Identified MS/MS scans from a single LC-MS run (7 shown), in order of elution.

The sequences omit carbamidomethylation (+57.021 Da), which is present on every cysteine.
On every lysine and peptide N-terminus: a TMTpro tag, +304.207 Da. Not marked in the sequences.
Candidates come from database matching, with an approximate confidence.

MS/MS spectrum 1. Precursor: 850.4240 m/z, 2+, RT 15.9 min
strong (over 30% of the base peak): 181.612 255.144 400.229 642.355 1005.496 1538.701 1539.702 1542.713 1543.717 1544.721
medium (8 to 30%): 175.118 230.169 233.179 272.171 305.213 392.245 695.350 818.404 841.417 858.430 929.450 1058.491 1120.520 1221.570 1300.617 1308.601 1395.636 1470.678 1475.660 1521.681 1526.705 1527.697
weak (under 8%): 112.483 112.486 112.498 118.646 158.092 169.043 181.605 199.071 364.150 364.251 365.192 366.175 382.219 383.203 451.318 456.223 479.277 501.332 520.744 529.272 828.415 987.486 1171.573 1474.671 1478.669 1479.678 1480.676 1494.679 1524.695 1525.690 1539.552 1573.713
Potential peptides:
#1 SSTDFSELEQPR 0.99
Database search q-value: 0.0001 | Measured neutral mass: 1698.833 Da
Peak identities:
y1-17 158.09
y1 175.12
y2-17 255.14
y2 272.17
cleaved tag 305.21
internal TDF 364.15
a1 364.25
y3-18 382.22
y3-17 383.20
b1 392.25
y3 400.23
b2 479.28
y4 529.27
y5 642.36
b4 695.35
precursor-18^2 841.42
y7 858.43
b6 929.45
y8-18 987.49
y8 1005.50
b7 1058.49
y9 1120.52
b8 1171.57
y10 1221.57
b9 1300.62
y11 1308.60

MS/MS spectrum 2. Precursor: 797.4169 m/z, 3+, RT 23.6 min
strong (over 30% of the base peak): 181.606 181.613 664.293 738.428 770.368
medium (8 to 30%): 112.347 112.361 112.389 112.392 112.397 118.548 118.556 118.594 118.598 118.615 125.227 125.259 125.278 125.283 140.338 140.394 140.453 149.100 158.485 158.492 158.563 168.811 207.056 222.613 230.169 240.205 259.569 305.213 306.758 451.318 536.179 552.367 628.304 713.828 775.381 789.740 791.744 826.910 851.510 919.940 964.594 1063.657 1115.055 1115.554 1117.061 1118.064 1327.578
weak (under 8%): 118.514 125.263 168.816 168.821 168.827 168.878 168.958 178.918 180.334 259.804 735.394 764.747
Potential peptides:
#1 NGCRPYCDVLIGETK 0.90
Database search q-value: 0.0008 | Measured neutral mass: 2389.229 Da
Peak identities:
cleaved tag 305.21
y1 451.32
internal PYCD 536.18
y2 552.37
b8^2 664.29
b9^2 713.83
y4 738.43
b10^2 770.37
b4-17 775.38
precursor-17^3 791.74
b11^2 826.91
y5 851.51
b13^2 919.94
y6 964.59
y7 1063.66
b8 1327.58

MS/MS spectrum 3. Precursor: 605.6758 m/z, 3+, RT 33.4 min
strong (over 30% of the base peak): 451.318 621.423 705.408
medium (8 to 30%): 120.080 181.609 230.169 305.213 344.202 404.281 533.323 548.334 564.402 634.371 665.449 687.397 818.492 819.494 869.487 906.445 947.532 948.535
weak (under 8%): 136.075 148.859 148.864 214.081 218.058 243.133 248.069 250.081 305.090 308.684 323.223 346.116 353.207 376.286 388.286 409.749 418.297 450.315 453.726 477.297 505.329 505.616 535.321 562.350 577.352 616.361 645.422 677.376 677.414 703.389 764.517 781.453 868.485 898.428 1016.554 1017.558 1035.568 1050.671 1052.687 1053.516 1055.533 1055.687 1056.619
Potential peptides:
#1 VETALESCGLK 0.99
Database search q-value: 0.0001 | Measured neutral mass: 1814.006 Da
Peak identities:
internal CG 218.06
internal LE 243.13
internal SC 248.07
internal SCG 305.09
cleaved tag 305.21
a1 376.29
b1 404.28
y1 451.32
a2 505.33
b2 533.32
y2 564.40
b3-18 616.36
y3 621.42
b3 634.37
a4 677.41
b4-18 687.40
b4 705.41
y4 781.45
b5 818.49
b5+i 819.49
y5 868.49
y5+i 869.49
b6 947.53
b6+i 948.54
b7-18 1016.55
Likely co-fragmented peptide: TAAENDFVTLK (3+, m/z 606.35): b2 477.30, b3 548.33, y3 665.45, b4 677.38, y4 764.52, b6 906.45, b7 1053.52

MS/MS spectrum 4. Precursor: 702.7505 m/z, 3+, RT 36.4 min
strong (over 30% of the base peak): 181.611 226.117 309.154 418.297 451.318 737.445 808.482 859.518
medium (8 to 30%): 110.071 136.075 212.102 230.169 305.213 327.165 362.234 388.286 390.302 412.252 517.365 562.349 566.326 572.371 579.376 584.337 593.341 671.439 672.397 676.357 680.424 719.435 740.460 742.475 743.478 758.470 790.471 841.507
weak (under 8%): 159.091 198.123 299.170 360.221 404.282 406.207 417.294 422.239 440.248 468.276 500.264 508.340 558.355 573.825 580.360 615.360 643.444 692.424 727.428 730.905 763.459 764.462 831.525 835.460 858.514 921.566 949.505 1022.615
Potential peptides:
#1 IPGVSTPQTLAGTQK 0.99
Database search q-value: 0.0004 | Measured neutral mass: 2105.230 Da
Peak identities:
internal PQ-28 198.12
internal PQ 226.12
cleaved tag 305.21
internal TPQ-18 309.15
internal TPQ 327.17
y4-18^2 360.22
a1 390.30
b1 418.30
internal PQTL 440.25
y1 451.32
y2-17 562.35
b3 572.37
y2 579.38
y9-18^2 615.36
a4 643.44
b4 671.44
y3 680.42
y4-18 719.44
y4 737.45
b5-18 740.46
b5 758.47
y5-18 790.47
y5 808.48
a6 831.53
b6-18 841.51
b6 859.52
y6 921.57
y7 1022.62
Likely co-fragmented peptide: GPVNYNVTTEFEK (3+, m/z 702.72): b3 558.36, y2 580.36, b4 672.40, y3 727.43, b5 835.46, b6 949.51

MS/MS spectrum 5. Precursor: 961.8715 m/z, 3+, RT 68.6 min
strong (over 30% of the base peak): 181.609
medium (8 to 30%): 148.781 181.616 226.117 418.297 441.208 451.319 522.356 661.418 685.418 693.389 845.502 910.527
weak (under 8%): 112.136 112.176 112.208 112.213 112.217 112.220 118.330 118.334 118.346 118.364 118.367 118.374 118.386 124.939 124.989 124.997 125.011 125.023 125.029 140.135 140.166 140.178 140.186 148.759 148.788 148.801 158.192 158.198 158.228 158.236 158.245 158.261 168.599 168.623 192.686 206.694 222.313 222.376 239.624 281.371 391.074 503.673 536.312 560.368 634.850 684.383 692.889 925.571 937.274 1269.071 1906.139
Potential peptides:
#1 LAATPSPGASQVYEALLPQYAK 0.90
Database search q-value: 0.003 | Measured neutral mass: 2882.593 Da
Peak identities:
internal PGA 226.12
b1 418.30
internal PGASQ 441.21
y1 451.32
y2 522.36
b3 560.37
b4 661.42
y3 685.42
b6 845.50
y5 910.53

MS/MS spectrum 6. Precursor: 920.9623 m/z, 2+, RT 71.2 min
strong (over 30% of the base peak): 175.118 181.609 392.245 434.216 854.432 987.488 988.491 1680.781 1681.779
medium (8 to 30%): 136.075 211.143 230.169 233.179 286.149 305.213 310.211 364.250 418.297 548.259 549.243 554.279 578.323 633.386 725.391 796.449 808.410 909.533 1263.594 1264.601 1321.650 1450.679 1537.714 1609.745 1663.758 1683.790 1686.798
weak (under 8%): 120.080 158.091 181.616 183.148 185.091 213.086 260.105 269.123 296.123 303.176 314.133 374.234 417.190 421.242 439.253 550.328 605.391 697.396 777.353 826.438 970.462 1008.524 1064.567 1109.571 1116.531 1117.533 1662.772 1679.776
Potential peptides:
#1 SWFEPLVEDMQR 0.99
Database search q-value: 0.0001 | Measured neutral mass: 1839.910 Da
Peak identities:
Imm-F 120.08
y1-17 158.09
y1 175.12
y2-17 286.15
y2 303.18
cleaved tag 305.21
internal PLV 310.21
a1 364.25
b1 392.25
y3-17 417.19
y3 434.22
internal EPLV 439.25
y4 549.24
a2 550.33
internal PLVED 554.28
b2 578.32
a3 697.40
b3 725.39
y6 777.35
a4 826.44
b4 854.43
y8-17 970.46
y8 987.49
y8+i 988.49
b6 1064.57
y9 1116.53
y9+i 1117.53
y10 1263.59

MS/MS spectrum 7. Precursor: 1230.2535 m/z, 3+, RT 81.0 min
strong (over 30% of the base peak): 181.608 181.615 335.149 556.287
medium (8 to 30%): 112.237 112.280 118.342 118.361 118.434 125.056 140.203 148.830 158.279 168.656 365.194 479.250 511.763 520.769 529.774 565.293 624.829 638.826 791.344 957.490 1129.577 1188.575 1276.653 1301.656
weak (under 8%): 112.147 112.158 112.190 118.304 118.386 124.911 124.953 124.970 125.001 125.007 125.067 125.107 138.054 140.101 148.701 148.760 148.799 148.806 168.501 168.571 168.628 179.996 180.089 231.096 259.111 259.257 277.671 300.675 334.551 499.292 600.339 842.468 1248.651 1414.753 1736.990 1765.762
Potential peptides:
#1 GHTELDTAFMYSDGQSETILGGLGLGLGGGDCR 0.90
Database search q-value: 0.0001 | Measured neutral mass: 3687.739 Da
Peak identities:
b3^2 300.68
y2 335.15
b4^2 365.19
b6^2 479.25
b2 499.29
b7-18^2 520.77
b7^2 529.77
b8-18^2 556.29
b8^2 565.29
b3 600.34
b9^2 638.83
y8 791.34
b5 842.47
b6 957.49
b8 1129.58
y13 1188.58
a9 1248.65
b9 1276.65
y14 1301.66
y15 1414.75

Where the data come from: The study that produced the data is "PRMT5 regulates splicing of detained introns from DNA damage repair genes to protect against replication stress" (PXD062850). The sample derives from Homo sapiens. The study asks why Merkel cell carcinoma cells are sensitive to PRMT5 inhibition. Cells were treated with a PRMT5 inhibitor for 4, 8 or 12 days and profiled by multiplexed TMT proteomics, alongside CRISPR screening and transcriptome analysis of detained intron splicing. For digestion, trypsin was used. Mass spectrometer Orbitrap Eclipse, fragmentation HCD.